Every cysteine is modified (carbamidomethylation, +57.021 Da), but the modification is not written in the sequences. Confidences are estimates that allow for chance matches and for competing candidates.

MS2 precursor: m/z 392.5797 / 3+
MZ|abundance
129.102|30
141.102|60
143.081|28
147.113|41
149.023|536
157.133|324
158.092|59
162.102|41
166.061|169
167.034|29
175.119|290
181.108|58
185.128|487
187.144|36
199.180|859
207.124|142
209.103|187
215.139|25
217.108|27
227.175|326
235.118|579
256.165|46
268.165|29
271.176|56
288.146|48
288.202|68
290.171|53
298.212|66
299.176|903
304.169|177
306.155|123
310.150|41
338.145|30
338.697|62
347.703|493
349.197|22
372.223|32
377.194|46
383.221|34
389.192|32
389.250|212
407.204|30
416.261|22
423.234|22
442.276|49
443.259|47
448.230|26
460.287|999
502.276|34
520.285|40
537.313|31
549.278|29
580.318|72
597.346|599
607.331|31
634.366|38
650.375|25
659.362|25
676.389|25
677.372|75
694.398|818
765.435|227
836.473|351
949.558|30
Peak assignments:
- internal AA, 143.081
- internal LA-CO, 157.133
- y1-NH3, 158.092
- y1, 175.119
- internal HA-CO, 181.108
- internal LA, 185.128
- internal TL-CO, 187.144
- a2, 199.180
- internal PH-CO, 207.124
- internal HA, 209.103
- internal TL, 215.139
- b2, 227.175
- internal PH, 235.118
- internal LAA, 256.165
- y2-NH3, 271.176
- y2, 288.202
- y5-H2O++, 290.171
- internal LLA, 298.212
- y5++, 299.176
- internal APH, 306.155
- internal HAT, 310.150
- y6-H2O++, 338.697
- y6++, 347.703
- y3-NH3, 372.223
- internal AAPH, 377.194
- y7++, 383.221
- y3, 389.250
- internal PHAT, 407.204
- internal HATL, 423.234
- y4-H2O, 442.276
- y4-NH3, 443.259
- y4, 460.287
- internal PHATL, 520.285
- y5-NH3, 580.318
- y5, 597.346
- y6-H2O, 676.389
- y6-NH3, 677.372
- y6, 694.398
- y7, 765.435
- y8, 836.473
- y9, 949.558
Possible sequences:
* LLLAAPHATLR, 0.99
Modifications: none | Formula: C54H94N16O13 | Bonds covered: 9 of 10 | Observed mass: 1174.717 Da | Order not shown by the fragments: none

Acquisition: The proteins underwent trypsin digestion. The mass spectrometer was Orbitrap Fusion.